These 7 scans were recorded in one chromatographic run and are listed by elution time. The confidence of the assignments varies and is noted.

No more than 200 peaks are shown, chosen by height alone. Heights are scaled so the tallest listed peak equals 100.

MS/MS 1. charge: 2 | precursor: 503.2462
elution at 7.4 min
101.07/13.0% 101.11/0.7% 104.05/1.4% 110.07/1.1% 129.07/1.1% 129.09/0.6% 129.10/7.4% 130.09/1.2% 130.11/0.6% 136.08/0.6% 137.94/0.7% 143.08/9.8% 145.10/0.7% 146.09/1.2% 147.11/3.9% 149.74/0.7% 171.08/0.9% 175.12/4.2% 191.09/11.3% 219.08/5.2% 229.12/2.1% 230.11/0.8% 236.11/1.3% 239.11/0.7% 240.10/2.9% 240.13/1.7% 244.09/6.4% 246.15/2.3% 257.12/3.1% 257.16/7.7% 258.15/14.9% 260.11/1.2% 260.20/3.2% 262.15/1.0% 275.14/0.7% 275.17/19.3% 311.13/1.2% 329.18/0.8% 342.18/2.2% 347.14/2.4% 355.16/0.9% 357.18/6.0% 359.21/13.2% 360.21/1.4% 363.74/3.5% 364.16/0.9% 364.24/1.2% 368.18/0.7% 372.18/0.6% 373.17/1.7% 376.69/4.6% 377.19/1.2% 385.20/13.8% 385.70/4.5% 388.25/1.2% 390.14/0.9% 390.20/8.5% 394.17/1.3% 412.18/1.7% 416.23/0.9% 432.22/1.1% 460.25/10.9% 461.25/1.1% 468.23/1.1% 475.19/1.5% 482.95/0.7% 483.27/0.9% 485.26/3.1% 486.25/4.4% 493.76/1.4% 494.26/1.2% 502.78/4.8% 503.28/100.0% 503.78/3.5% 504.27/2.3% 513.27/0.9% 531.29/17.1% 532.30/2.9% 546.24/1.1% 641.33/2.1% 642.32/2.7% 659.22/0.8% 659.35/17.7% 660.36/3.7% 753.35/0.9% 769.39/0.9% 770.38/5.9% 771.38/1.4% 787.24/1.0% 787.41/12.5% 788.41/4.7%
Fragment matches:
175.12 → y1 +R
262.15 → y2 +S
359.21 → y3 +P
460.25 → y4 +T
531.29 → y5 +A
659.35 → y6 +Q
787.41 → y7 +Q
219.08 → b2 +SM
546.24 → b5 +QQA
342.18 → y3-NH3
770.38 → y7-NH3
385.20 → y7-H2O^2
191.09 → a2
257.12 → int. QQ
260.11 → int. MQ
357.18 → int. ATPS
101.07 → immonium Q
104.05 → immonium M
360.21 → y3 isotope
385.70 → y7-H2O^2 isotope
461.25 → y4 isotope
532.30 → y5 isotope
660.36 → y6 isotope
788.41 → y7 isotope
Matches:
  SMQQATPSR 0.99
Mods: none
Share of listed intensity explained: 37%
Bonds covered: 7 of 8
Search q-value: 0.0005
Source protein: Fructose-1,6-bisphosphate aldolase/phosphatase (fbp, A0A1M6EZI1)
Residues: 275-283
Observed mass: 1004.478 Da
Cleavage: one end was not made by the enzyme

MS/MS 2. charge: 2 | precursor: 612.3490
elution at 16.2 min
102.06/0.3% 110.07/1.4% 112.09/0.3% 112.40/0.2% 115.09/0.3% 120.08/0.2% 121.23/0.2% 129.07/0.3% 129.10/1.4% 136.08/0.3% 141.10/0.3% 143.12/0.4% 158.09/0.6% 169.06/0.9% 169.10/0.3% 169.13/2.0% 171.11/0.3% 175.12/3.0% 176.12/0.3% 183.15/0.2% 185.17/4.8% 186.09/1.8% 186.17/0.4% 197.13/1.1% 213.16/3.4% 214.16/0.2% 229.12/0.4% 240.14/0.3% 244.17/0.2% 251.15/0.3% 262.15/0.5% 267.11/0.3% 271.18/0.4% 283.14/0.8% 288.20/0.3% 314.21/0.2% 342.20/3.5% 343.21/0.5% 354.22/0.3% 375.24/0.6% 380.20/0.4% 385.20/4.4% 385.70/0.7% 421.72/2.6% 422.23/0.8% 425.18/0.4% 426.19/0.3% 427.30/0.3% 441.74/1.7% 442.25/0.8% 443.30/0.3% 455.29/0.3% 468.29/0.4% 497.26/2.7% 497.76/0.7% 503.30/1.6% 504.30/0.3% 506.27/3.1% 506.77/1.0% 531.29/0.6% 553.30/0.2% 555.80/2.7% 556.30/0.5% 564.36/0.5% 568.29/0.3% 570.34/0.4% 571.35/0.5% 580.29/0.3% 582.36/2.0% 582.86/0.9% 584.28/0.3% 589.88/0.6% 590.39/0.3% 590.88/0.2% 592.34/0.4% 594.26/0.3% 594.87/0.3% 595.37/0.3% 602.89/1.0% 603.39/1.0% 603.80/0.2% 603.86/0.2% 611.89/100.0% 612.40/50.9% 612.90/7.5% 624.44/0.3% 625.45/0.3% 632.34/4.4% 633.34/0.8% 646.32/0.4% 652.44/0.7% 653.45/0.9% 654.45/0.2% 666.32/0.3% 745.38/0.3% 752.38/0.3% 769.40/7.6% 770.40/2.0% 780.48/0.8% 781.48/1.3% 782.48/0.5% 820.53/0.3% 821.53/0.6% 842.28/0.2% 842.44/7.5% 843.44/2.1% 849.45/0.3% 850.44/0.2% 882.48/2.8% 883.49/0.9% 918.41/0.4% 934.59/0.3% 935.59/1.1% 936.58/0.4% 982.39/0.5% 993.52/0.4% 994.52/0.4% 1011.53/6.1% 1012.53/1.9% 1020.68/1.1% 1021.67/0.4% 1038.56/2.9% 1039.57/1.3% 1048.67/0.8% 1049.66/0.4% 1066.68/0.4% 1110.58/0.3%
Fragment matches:
175.12 → y1 +R
262.15 → y2 +S
375.24 → y3 +L
503.30 → y4 +Q
632.34 → y5 +E
769.40 → y6 +H
385.20 → y6^2
882.48 → y7 +I
441.74 → y7^2
1011.53 → y8 +E
506.27 → y8^2
555.80 → y9^2 +V
213.16 → b2 +LV
342.20 → b3 +E
455.29 → b4 +I
592.34 → b5 +H
849.45 → b7 +EQ
158.09 → y1-NH3
752.38 → y6-NH3
993.52 → y8-H2O
497.26 → y8-H2O^2
185.17 → a2
314.21 → a3
427.30 → a4
564.36 → a5
229.12 → int. VE
251.15 → int. IH
267.11 → int. HE
380.20 → int. EIH
102.06 → immonium E
110.07 → immonium H
112.09 → immonium R-NH3
176.12 → y1 isotope
186.17 → a2 isotope
343.21 → b3 isotope
385.70 → y6^2 isotope
442.25 → y7^2 isotope
497.76 → y8-H2O^2 isotope
504.30 → y4 isotope
506.77 → y8^2 isotope
556.30 → y9^2 isotope
633.34 → y5 isotope
770.40 → y6 isotope
883.49 → y7 isotope
994.52 → y8-H2O isotope
1012.53 → y8 isotope
Matches:
  LVEIHEQLSR 0.90
Mods: none
Share of listed intensity explained: 25%
Bonds covered: 9 of 9
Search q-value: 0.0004
Source protein: ABC transporter ATP-binding protein (SAMN02745219_01112, A0A1M6E5T2)
Residues: 245-254
Observed mass: 1222.683 Da
Cleavage: one end was not made by the enzyme

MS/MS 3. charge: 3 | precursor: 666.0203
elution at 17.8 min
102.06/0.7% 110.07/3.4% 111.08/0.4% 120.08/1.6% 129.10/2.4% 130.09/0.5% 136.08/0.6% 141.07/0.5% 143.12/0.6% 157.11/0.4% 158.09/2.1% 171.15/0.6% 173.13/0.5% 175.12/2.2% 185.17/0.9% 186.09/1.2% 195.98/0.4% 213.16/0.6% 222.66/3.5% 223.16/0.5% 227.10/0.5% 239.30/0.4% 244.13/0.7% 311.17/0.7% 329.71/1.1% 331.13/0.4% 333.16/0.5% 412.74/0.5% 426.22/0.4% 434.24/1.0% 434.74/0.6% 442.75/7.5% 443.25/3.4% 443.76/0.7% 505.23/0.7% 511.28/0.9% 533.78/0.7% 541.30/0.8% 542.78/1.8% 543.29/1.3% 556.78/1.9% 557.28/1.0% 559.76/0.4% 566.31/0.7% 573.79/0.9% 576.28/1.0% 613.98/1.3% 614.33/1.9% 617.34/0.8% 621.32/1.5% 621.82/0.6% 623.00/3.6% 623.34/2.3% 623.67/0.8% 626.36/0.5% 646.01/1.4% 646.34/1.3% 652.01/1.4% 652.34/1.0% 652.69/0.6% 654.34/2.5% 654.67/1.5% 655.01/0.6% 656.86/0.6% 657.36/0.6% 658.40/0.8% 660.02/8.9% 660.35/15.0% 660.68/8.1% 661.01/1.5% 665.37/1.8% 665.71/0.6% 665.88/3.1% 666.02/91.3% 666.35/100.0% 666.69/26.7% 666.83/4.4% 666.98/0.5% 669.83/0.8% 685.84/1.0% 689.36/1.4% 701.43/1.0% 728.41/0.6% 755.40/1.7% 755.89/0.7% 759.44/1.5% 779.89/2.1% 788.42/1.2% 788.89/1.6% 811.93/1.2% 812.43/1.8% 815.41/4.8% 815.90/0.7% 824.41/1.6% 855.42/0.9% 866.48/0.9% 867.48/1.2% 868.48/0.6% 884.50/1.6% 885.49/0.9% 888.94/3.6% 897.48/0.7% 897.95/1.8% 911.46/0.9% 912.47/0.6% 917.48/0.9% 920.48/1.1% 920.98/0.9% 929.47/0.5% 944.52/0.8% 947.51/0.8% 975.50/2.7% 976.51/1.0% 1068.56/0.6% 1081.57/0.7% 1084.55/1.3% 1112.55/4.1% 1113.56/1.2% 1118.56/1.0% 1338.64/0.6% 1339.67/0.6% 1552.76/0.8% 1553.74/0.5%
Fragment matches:
175.12 → y1 +R
222.66 → y3^2 +RL
658.40 → y5 +VD
329.71 → y5^2
884.50 → y7 +PE
442.75 → y7^2
511.28 → y8^2 +H
621.32 → y10^2 +GY
685.84 → y11^2 +E
623.00 → y16^3
626.36 → b6
755.40 → b7 +E
812.43 → b8 +G
975.50 → b9 +Y
1112.55 → b10 +H
556.78 → b10^2
1338.64 → b12 +PE
669.83 → b12^2
1552.76 → b14 +VD
911.46 → b16^2 +RL
157.11 → y1-H2O
158.09 → y1-NH3
866.48 → y7-H2O
867.48 → y7-NH3
434.24 → y7-NH3^2
102.06 → a1
1084.55 → a10
660.02 → precursor-H2O^3
660.35 → precursor-NH3^3
666.02 → precursor^3
185.17 → int. VI-CO
213.16 → int. VI
227.10 → int. PE
110.07 → immonium H
136.08 → immonium Y
111.08 → immonium H isotope
223.16 → y3^2 isotope
443.25 → y7^2 isotope
443.76 → y7^2 2nd isotope
557.28 → b10^2 isotope
621.82 → y10^2 isotope
623.34 → y16^3 isotope
623.67 → y16^3 2nd isotope
660.68 → precursor-NH3^3 isotope
661.01 → precursor-NH3^3 2nd isotope
666.35 → precursor^3 isotope
666.69 → precursor^3 2nd isotope
868.48 → y7-NH3 isotope
976.51 → b9 isotope
1113.56 → b10 isotope
Matches:
  EGGVIR[Methyl]EGYHPEVDRLR 0.40
  E[Methyl]GGVIREGYHPEVDRLR 0.40
The peaks do not settle the modification site.
Source protein: DNA mismatch repair protein MutS (mutS, A0A1M6BMV7)
Residues: 422-438
Observed mass: 1995.039 Da

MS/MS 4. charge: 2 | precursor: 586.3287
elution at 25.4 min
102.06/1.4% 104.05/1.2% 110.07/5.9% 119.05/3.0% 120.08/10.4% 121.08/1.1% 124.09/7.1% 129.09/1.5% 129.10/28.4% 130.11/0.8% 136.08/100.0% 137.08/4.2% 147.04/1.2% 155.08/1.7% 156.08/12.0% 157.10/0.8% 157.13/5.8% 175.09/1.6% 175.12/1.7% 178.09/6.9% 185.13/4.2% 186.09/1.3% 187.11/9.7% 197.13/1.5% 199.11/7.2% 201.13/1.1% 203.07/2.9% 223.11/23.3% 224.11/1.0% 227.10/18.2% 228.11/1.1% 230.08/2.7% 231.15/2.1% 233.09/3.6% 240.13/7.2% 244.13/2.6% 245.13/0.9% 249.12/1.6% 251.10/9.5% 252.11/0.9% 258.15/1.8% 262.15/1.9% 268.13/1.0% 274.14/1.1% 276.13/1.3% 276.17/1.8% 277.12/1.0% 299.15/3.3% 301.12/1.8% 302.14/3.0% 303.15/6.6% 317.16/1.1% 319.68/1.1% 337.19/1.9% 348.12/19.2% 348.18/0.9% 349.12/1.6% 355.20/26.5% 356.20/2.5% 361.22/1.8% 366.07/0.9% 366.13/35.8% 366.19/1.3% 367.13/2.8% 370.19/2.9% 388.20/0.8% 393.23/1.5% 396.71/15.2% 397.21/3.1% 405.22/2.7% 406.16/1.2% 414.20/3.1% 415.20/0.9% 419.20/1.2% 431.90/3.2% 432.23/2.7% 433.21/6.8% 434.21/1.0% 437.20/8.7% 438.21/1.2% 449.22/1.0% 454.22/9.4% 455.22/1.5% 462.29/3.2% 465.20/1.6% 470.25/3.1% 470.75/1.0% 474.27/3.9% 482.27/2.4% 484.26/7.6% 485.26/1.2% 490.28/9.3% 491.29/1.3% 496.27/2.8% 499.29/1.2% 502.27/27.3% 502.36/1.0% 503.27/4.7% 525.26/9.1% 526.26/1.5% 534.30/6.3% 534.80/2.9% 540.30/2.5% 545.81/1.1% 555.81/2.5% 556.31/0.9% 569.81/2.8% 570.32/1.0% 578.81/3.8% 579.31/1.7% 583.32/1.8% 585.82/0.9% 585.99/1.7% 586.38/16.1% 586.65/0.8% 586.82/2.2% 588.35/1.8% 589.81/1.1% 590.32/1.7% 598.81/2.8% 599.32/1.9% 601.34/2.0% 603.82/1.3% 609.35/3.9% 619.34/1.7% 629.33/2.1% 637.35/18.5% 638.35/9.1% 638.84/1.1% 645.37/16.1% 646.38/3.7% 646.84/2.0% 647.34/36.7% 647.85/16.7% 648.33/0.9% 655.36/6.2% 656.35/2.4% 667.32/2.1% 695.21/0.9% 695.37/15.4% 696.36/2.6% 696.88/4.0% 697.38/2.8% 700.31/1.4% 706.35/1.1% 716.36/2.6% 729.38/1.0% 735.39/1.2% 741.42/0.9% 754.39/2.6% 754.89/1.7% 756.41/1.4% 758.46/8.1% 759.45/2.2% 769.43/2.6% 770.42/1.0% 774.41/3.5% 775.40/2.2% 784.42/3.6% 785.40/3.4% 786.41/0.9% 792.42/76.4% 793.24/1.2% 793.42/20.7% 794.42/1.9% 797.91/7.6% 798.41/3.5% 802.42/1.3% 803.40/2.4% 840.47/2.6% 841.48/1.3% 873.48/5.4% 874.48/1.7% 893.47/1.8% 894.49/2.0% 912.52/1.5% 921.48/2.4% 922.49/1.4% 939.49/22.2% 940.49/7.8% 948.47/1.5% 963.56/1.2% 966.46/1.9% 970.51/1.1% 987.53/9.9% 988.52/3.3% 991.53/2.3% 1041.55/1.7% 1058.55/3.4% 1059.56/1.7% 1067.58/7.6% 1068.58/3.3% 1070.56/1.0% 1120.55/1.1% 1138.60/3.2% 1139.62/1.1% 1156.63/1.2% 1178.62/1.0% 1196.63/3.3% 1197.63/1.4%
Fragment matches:
175.12 → y1 +R
262.15 → y2 +S
361.22 → y3 +V
588.35 → y5 +NL
645.37 → y6 +G
758.46 → y7 +L
873.48 → y8 +D
987.53 → y9 +N
185.13 → b2 +LA
414.20 → b4 +ND
741.42 → y7-NH3
970.51 → y9-NH3
157.13 → a2
646.38 → y6 isotope
759.45 → y7 isotope
988.52 → y9 isotope
Matches:
  LANDLGNLVSR 0.90
Mods: none
Share of listed intensity explained: 7%
Bonds covered: 8 of 10
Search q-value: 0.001
Observed mass: 1170.643 Da
Cleavage: one end was not made by the enzyme

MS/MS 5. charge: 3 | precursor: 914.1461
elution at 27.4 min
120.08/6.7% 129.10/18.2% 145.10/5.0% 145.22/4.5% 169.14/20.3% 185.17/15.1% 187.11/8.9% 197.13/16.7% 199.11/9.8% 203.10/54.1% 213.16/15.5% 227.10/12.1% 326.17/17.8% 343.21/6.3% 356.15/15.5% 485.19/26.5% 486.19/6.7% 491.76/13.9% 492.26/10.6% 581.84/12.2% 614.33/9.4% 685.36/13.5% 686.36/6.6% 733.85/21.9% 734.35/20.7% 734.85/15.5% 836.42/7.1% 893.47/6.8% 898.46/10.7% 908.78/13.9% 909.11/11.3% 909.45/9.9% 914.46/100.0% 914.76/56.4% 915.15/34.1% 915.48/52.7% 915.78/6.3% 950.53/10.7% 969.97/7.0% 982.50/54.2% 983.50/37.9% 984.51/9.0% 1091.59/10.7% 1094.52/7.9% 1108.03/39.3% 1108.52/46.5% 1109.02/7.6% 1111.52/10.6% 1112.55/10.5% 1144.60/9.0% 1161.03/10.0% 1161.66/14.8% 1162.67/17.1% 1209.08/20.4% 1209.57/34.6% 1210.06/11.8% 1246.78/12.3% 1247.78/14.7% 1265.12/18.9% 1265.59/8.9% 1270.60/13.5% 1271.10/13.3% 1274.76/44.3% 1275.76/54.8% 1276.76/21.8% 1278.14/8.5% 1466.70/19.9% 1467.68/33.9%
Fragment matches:
187.11 → y2 +PA
343.21 → y3 +R
614.33 → y6 +AAE
685.36 → y7 +A
982.50 → y10 +PAE
491.76 → y10^2
1111.52 → y11 +E
1466.70 → y14 +PEE
733.85 → y14^2
213.16 → b2 +LV
1161.66 → b11
1274.76 → b12 +L
1094.52 → y11-NH3
185.17 → a2
356.15 → int. PEE
485.19 → int. PEEE
486.19 → int. PEEE isotope
492.26 → y10^2 isotope
686.36 → y7 isotope
734.35 → y14^2 isotope
734.85 → y14^2 2nd isotope
983.50 → y10 isotope
1162.67 → b11 isotope
1275.76 → b12 isotope
1276.76 → b12 2nd isotope
Matches:
  LVLVDRPAPEALPEEEPAEAAAERPA 0.90
Mods: none
Share of listed intensity explained: 37%
Bonds covered: 9 of 25
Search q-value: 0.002
Source protein: NADH-quinone oxidoreductase subunit I (SAMN02745219_02984, A0A1M6KW33)
Residues: 119-144
Observed mass: 2739.416 Da
Cleavage: one end was not made by the enzyme

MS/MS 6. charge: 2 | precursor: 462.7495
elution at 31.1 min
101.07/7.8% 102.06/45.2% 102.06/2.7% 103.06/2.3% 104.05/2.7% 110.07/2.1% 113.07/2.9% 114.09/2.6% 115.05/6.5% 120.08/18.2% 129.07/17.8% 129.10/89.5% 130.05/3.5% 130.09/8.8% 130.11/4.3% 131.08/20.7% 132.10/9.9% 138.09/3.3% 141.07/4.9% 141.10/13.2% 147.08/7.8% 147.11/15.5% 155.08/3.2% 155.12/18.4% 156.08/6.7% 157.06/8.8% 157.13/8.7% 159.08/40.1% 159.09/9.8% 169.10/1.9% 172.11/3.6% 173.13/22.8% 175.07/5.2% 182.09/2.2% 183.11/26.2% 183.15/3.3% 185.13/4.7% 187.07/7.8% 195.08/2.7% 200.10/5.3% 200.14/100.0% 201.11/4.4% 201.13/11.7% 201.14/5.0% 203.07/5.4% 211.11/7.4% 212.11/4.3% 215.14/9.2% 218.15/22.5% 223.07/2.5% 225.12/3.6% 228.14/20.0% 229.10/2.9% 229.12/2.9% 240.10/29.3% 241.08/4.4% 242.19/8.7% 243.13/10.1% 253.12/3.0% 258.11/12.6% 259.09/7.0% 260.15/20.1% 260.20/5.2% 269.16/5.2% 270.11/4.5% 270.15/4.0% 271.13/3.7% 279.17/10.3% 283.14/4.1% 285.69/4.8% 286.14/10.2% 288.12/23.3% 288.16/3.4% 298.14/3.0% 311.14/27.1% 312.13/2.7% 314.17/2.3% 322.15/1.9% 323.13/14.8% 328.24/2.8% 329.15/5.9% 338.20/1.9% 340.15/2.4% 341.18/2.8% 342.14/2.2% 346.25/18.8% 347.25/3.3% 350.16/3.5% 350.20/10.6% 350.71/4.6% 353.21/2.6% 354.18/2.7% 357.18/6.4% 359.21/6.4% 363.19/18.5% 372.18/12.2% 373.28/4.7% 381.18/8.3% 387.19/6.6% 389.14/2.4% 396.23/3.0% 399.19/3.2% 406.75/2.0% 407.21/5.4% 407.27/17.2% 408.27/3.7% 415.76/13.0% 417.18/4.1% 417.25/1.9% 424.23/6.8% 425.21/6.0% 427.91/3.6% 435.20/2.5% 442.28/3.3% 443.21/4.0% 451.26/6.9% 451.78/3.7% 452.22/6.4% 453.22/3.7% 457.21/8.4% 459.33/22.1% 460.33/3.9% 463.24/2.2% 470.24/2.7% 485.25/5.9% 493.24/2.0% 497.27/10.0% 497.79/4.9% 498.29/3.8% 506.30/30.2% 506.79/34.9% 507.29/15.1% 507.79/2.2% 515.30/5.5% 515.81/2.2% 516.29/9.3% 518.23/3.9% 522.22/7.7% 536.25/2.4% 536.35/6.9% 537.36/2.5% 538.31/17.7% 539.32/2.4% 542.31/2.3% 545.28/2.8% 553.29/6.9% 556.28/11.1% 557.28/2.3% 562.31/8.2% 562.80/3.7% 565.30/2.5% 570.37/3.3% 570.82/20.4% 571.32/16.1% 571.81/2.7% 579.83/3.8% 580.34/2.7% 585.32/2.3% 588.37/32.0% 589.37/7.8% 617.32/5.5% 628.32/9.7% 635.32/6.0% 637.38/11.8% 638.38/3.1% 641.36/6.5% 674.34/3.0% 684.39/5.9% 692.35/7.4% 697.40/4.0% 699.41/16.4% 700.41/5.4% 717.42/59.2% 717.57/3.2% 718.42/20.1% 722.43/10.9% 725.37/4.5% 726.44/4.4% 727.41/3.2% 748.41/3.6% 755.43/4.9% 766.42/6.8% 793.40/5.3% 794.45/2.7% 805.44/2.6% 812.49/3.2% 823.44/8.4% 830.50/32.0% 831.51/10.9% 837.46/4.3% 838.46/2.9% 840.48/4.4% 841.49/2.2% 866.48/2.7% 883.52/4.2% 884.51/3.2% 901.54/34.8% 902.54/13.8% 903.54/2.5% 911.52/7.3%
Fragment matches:
132.10 → y1 +L
279.17 → y2 +F
407.27 → y3 +K
538.31 → y4 +M
637.38 → y5 +V
766.42 → y6 +E
823.44 → y7 +G
159.08 → b2 +TG
288.12 → b3 +E
387.19 → b4 +V
518.23 → b5 +M
793.40 → b7 +KF
114.09 → y1-H2O
748.41 → y6-H2O
805.44 → y7-H2O
141.07 → b2-H2O
270.11 → b3-H2O
628.32 → b6-H2O
131.08 → a2
102.06 → immonium E
104.05 → immonium M
120.08 → immonium F
103.06 → immonium E isotope
408.27 → y3 isotope
638.38 → y5 isotope
Matches:
  TGEVMKFL 0.90
Mods: none
Share of listed intensity explained: 16%
Bonds covered: 7 of 7
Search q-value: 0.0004
Source protein: Putative pyruvate formate lyase activating enzyme (SAMN02745219_02347, A0A1M6IJB3)
Residues: 236-243
Observed mass: 923.484 Da
Cleavage: one end was not made by the enzyme

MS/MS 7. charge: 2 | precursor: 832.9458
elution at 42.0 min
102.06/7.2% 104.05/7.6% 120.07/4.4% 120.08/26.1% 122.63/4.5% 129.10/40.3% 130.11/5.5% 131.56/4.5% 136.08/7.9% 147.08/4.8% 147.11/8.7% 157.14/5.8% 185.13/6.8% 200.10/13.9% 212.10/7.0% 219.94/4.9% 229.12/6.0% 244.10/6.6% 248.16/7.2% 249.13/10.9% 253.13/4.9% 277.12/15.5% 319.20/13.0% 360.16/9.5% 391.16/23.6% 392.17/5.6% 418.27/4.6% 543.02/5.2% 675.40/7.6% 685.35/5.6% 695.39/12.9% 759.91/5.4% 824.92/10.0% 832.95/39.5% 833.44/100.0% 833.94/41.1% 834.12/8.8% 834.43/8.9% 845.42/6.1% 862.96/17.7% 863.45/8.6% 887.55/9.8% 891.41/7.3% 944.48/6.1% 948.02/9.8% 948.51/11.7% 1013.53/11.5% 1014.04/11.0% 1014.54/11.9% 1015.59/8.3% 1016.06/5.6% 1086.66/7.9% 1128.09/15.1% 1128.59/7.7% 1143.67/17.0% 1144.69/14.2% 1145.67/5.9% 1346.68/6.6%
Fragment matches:
147.11 → y1 +K
248.16 → y2 +T
319.20 → y3 +A
418.27 → y4 +V
675.40 → y6 +KE
887.55 → y8 +LV
1086.66 → y10 +AQ
1143.67 → y11 +G
277.12 → b2 +FE
391.16 → b3 +N
891.41 → b8
1346.68 → b12
129.10 → y1-H2O
249.13 → a2
102.06 → immonium E
104.05 → immonium M
120.08 → immonium F
130.11 → y1-H2O isotope
392.17 → b3 isotope
Matches:
  FENMGAQLVKEVATK 0.99
Mods: none
Share of listed intensity explained: 33%
Bonds covered: 11 of 14
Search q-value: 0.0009
Source protein: Chaperonin GroEL (groEL, A0A1M6E6S5)
Residues: 66-80
Observed mass: 1663.877 Da
Cleavage: one end was not made by the enzyme

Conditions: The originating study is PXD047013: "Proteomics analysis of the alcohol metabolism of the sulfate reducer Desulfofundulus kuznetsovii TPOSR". Species: Desulfofundulus sp. TPOSR. Sample details: strain: TPOSR (DSM 110707); genome: GCF_011393055.1; material: cells; treatment: methanol (20 mM) as electron donor; time: mid-exponential phase. Enzymatic digestion was performed using trypsin. Instrument: Orbitrap Exploris 480; fragmentation: HCD.